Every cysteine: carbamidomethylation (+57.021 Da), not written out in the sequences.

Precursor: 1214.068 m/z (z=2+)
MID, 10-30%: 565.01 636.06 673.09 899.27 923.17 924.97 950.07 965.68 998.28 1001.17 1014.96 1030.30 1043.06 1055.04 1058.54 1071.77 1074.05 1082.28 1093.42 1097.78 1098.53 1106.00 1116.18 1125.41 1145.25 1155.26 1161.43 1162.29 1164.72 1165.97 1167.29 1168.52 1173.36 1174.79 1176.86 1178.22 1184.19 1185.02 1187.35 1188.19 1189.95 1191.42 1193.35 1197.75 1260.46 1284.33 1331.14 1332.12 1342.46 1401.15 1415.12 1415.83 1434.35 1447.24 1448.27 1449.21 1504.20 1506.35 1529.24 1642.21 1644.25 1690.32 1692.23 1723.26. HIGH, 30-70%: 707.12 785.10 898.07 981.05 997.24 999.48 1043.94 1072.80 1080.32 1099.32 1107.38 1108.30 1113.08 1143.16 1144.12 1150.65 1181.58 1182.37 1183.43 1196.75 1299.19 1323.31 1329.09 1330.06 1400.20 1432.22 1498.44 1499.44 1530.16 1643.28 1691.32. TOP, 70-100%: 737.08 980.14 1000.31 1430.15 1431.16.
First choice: IVESPCVLVTGEYGWTANM(+15.99)ER
Probability: 99%
Modifications: oxidation on M19
Elemental formula: C105H163N27O35S2
Calculated monoisotopic mass: 2426.1246 Da
Bonds covered: 11 of 20
Neutral mass: 2426.121 Da
Labelled peaks:
| m/z | ion |
|---|---|
| 1430.15 | y12 |
| 1431.16 | y12 isotope |
| 980.14 | y8 |
| 737.08 | y6 |
| 1329.09 | y11 |
| 997.24 | b9 |
| 1143.16 | y9 |
| 1330.06 | y11 isotope |
| 981.05 | y8 isotope |
| 898.07 | b8 |
| 1080.32 | b10-H2O |
| 785.10 | b7 |
| 1144.12 | y9 isotope |
| 1529.24 | y13 |
| 565.01 | y4 |
| 1284.33 | b12 |
| 998.28 | b9 isotope |
| 923.17 | y7 |
| 636.06 | y5 |
| 1155.26 | b11 |
| 1447.24 | b13 |
| 1448.27 | b13 isotope |

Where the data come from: Protease for the digest: trypsin. Fragment ions were generated by CID. Fragment masses are of low resolution, good to about 0.5 m/z.